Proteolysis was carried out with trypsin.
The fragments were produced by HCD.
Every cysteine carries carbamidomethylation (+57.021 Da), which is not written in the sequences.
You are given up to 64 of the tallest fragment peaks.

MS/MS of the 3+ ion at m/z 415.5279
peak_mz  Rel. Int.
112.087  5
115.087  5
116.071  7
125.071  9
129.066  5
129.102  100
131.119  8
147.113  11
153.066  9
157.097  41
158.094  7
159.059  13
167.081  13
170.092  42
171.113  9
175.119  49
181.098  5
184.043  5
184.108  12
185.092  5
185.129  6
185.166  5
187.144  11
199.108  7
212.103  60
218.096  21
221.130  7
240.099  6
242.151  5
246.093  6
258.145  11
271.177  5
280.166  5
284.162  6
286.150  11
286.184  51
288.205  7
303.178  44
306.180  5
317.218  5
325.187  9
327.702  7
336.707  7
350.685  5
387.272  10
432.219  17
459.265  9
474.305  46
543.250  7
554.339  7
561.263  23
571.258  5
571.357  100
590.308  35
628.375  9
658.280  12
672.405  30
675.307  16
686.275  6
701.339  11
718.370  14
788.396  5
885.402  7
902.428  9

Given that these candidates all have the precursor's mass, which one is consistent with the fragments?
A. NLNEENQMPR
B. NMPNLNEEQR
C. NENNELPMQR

Option B, NMPNLNEEQR.

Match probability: 0.99
Assignments:
- 175.119: y1+
- 303.178: y2+
- 561.263: y4+
- 218.096: a2+
- 432.219: y3+
- 675.307: y5+
- 658.280: y5-NH3+
- 286.150: y2-NH3+
- 325.187: PNL internal
- 902.428: y7+
- 543.250: y4-H2O+
- 885.402: y7-NH3+
- 158.094: y1-NH3+
- 246.093: b2+
- 788.396: y6+
- 112.087: imm(R-NH3)